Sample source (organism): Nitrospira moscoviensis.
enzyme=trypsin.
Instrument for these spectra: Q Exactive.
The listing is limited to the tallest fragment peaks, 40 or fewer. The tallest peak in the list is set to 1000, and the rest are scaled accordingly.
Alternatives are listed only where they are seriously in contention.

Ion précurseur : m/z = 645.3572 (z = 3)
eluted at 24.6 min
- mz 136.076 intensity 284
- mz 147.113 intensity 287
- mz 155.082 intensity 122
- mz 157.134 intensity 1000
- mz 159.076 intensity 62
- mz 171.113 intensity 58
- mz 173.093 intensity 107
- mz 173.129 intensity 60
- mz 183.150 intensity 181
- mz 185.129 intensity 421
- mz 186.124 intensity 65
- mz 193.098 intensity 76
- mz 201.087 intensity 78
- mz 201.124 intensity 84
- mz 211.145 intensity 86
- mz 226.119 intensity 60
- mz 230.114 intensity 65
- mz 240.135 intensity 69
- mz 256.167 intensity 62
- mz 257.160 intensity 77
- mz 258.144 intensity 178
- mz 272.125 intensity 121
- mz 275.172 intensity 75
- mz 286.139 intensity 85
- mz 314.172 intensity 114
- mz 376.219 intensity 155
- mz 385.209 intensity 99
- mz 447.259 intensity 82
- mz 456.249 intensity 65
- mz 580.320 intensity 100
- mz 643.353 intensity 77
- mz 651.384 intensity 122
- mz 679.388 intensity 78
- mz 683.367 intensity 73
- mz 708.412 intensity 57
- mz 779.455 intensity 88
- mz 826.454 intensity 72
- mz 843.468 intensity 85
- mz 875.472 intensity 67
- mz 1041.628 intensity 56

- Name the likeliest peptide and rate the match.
  AIEAALAGNRM(ox)IFLATQK (prob. 0.99)

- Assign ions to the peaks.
  y1+ 147.113, internal AT-H2O 155.082, a2+ 157.134, internal AT 173.093, b2+ 185.129, internal EA 201.087, internal TQ 230.114, internal AAL 256.167, y2-H2O+ 257.160, y2-NH3+ 258.144, internal EAA 272.125, y2+ 275.172, b3+ 314.172, y3+ 376.219, b4+ 385.209, y4+ 447.259, b5+ 456.249, y12++ 683.367, y16-CH4SO++ 843.468, y16++ 875.472

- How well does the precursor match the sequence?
  The calculated value is m/z 645.3558, and the resulting error is +2.2 ppm.

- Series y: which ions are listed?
  y1, y2, y3, y4, y12 and y16.

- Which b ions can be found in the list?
  b2, b3, b4 and b5.